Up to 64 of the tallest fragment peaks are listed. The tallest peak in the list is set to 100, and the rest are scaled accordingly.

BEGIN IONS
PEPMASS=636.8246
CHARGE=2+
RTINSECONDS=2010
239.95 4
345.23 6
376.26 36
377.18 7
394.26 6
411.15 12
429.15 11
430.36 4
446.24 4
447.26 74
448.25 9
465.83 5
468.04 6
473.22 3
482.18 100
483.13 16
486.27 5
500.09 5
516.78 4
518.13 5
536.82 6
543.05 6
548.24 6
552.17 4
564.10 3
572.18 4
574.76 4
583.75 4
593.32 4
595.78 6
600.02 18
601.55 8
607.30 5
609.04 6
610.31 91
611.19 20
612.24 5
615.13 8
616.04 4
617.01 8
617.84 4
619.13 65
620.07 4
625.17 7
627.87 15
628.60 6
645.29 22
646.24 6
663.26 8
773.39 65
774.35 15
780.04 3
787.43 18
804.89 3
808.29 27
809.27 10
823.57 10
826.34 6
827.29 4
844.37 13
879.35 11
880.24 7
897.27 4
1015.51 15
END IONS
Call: EQGNAYYAK[+229.1629] (99%)
PTMs: a TMT 6/10/11-plex tag on K9; Elemental formula: C54[13C]4H86N13[15N]O18; Error: -0.2 ppm; Protein match: DnaJ homolog subfamily C member 7 (DNAJC7, Q99615); Residues: 33-41; Precursor neutral mass: 1271.635 Da
Matched peaks: 376.26 -> y(1)+, 377.18 -> y(1)+ 13C, 411.15 -> b(4)-H2O+, 429.15 -> b(4)+, 447.26 -> y(2)+, 448.25 -> y(2)+ 13C, 482.18 -> b(5)-H2O+, 500.09 -> b(5)+, 593.32 -> y(3)-NH3+, 610.31 -> y(3)+, 611.19 -> y(3)+ 13C, 627.87 -> p-H2O++, 645.29 -> b(6)-H2O+, 663.26 -> b(6)+, 773.39 -> y(4)+, 774.35 -> y(4)+ 13C, 808.29 -> b(7)-H2O+, 826.34 -> b(7)+, 844.37 -> y(5)+, 879.35 -> b(8)-H2O+, 897.27 -> b(8)+, 1015.51 -> y(7)+

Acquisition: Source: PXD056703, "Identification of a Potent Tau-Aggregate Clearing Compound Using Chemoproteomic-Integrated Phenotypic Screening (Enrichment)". Species of origin: Homo sapiens. The sample: strain: SH-SY5Y; material: cell lysate; extract: streptavidin enrichment of probe-labelled proteins. Protein cleavage by trypsin. Fragment spectra were generated by CID and measured on Orbitrap Fusion Lumos. Fragment tolerance: 0.5 m/z.